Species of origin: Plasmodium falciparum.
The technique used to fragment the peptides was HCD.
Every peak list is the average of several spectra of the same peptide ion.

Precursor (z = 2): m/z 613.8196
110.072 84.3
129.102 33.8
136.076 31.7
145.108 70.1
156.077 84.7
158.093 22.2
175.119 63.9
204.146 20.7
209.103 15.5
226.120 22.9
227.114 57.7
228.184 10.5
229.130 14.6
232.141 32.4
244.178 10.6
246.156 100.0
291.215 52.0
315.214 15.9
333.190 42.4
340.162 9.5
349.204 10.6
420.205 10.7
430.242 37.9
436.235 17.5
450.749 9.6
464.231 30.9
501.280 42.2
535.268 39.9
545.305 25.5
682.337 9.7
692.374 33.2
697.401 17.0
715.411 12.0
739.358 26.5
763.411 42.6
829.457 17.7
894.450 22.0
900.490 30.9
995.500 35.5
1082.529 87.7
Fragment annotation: [(175.12, "y1 +R"), (246.16, "y2 +A"), (545.31, "y5 +GIE"), (692.37, "y6 +F"), (763.41, "y7 +A"), (894.45, "y8 +M"), (995.50, "y9 +T"), (232.14, "b1 +[+144.1021]-S"), (333.19, "b2 +T"), (464.23, "b3 +M"), (535.27, "b4 +A"), (682.34, "b5 +F"), (739.36, "b6 +G"), (158.09, "y1-17"), (229.13, "y2-17"), (204.15, "a1"), (436.24, "a3"), (145.11, "intact tag")]
Putative peptide: [+144.1021]-STMAFGIEAR
Match probability: 0.99
Elemental formula: C50[13C]3H87N14[15N]O16S
Bonds covered: 8 of 9
Order not shown by the fragments: I7-E8